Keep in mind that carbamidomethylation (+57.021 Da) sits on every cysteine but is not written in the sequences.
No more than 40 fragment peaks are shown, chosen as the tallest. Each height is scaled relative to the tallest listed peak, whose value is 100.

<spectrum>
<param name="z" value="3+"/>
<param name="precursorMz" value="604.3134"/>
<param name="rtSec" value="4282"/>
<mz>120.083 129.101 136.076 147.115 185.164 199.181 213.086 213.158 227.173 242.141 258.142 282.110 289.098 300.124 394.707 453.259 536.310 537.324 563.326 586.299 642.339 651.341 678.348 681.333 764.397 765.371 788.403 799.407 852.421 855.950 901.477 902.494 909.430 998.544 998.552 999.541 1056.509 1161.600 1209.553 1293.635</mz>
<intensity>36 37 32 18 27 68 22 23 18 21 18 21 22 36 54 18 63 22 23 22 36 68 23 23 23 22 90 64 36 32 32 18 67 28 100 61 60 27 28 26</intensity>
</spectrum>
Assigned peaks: y1 147.12 | y5 563.33 | y6 678.35 | y7 765.37 | y8 852.42 | y9 909.43 | y10 1056.51 | b6 642.34 | b8 902.49 | y1-H2O 129.10 | Imm-F 120.08
Best match: AVETQLLFGSSDATMLK - 0.99
Molecular formula: C79H131N19O27S
Monoisotopic mass: 1809.9183 Da
Error: +0.1 ppm
Matched intensity: 26%
Backbone bonds with an ion: 8 of 16
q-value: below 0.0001
Protein match: Uncharacterized protein LOC122136657 (LOC122136657, A0A9Q9ZX07)
Taxon: Cyprinus carpio

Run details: Source organism: Cyprinus carpio. Recorded for this sample: material: skin mucus; treatment: Ichthyophthirius multifiliis exposure by cohabitation; time: 9 days post-exposure; group: exposed 9 days. The peptides result from digestion with trypsin. Spectra were acquired on TripleTOF 5600.